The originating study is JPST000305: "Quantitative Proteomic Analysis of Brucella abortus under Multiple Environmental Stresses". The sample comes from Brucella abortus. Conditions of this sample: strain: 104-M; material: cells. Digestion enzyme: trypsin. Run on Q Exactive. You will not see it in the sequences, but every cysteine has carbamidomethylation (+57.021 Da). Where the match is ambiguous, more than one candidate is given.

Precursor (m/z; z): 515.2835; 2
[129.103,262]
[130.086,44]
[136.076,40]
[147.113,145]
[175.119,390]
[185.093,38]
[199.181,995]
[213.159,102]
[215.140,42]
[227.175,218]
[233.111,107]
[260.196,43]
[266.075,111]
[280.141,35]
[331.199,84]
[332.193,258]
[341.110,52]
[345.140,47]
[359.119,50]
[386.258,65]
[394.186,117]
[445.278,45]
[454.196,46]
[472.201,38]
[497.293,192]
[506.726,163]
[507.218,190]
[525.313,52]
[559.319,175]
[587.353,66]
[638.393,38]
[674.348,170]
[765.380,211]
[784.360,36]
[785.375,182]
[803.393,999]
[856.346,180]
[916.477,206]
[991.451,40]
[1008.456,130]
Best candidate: LIEDNLGQK
Probability: 99%
Next best: -
Modified residues: none
Chemical formula: C44H76N12O16
Calculated mass: 1028.5502 Da
Precursor error: +2.2 ppm
Matched intensity: 60%
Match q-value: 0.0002
Protein: Glycine betaine/L-proline ABC transporter, periplasmic glycine betaine-binding protein, hypothetical (BruAb2_0494, Q578M1)
Taxon: Brucella abortus
Neutral mass: 1028.552 Da
Residues whose order the peaks leave open: G7-Q8
Identified fragments:
y1 +K 147.113
y3 +GQ 332.193
y4 +L 445.278
y5 +N 559.319
y6 +D 674.348
y7 +E 803.393
y8 +I 916.477
b2 +LI 227.175
y1-H2O 129.103
y1-NH3 130.086
y7-H2O 785.375
a2 199.181
int EDN-H2O 341.110
int EDN 359.119
int IEDN 472.201